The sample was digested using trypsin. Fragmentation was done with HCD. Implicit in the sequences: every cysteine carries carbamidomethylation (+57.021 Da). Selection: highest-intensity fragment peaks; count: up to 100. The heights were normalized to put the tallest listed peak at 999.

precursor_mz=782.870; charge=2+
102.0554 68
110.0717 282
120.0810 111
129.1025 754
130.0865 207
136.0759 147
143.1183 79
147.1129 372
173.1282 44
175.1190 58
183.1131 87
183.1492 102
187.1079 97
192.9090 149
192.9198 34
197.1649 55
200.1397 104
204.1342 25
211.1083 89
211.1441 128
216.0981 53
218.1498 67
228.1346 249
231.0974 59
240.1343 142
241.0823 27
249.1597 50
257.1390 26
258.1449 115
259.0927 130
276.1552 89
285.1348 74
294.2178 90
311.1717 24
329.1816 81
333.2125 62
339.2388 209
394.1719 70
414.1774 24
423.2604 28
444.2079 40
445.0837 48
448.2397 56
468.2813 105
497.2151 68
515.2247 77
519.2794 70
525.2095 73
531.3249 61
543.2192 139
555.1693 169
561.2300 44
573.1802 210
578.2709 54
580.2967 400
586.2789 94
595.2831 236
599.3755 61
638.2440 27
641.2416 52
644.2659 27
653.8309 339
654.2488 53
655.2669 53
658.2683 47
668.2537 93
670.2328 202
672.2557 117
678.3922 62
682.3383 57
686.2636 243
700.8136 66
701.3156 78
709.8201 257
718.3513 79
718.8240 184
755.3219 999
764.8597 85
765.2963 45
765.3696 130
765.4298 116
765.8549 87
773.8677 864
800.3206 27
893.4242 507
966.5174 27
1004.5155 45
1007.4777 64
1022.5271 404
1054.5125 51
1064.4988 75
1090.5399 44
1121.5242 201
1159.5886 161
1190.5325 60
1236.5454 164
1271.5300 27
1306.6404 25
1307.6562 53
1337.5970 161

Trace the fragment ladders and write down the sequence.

The neutral mass of the precursor (m/z 782.870, 2+) is 1563.725 Da.

From the C-terminus, the y series, with water plus one proton (19.018) as its origin:
y1 147.1129: +128.0951 = K
y2 276.1552: +129.0423 = E
y4 531.3249: +255.1697 = a gap that could be R + V
y5 678.3922: +147.0673 = F
y6 765.4298: +87.0376 = S
y8 1022.5271: +257.0973 = a gap that could be A + W, or C(+57.02) + P, or E + Q
y9 1159.5886: +137.0615 = H
Subtracting the last y ion from MH+: 405.14 = unidentified residues

Beginning at a proton (1.007), read the b ions from the N-terminus:
b2 259.0927: +258.0854 = a mass that would fit E + E
b4 543.2192: +284.1265 = a gap that could be F + H
b5 672.2557: +129.0365 = E
b6 800.3206: +128.0649 = Q
b? 1190.5325: +390.2119 = unidentified residues
From the final b ion to the whole peptide (MH+ minus water): 356.19 = unidentified residues

Given the precursor mass, the b ion at 259.0927 and the y ion at 1159.5886 break bonds that are 147.06 apart: F
Given the precursor mass, the b ion at 1190.5325 and the y ion at 531.3249 break bonds that are 156.12 apart: R
Given the precursor mass, the b ion at 1190.5325 and the y ion at 276.1552 break bonds that are 99.05 apart: V

Putting the steps together: (258.0854 Da)FHEQSFRVEK. This is not a full sequence.

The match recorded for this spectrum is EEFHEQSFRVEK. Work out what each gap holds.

EE accounts for the 258.0854 gap (calc. 258.085).
The peptide's calculated mass is 1563.732 Da.

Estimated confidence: 0.99
Interpreted peaks:
y1: 147.1129
y2: 276.1552
y4: 531.3249
y5: 678.3922
y6: 765.4298
y8: 1022.5271
y9: 1159.5886
y9++: 580.2967
y10++: 653.8309
y11++: 718.3513
b2: 259.0927
b4: 543.2192
b5: 672.2557
b6: 800.3206
b9: 1190.5325
b11++: 709.8201
y1-H2O: 129.1025
y1-NH3: 130.0865
y2-H2O: 258.1449
y8-H2O: 1004.5155
b2-H2O: 241.0823
b4-H2O: 525.2095
b5-H2O: 654.2488
b11-H2O++: 700.8136
a1: 102.0554
a2: 231.0974
a4: 515.2247
a5: 644.2659
p-H2O++: 773.8677
EFH internal: 414.1774
imm. H: 110.0717
imm. F: 120.0810
b11-H2O++ 13C: 701.3156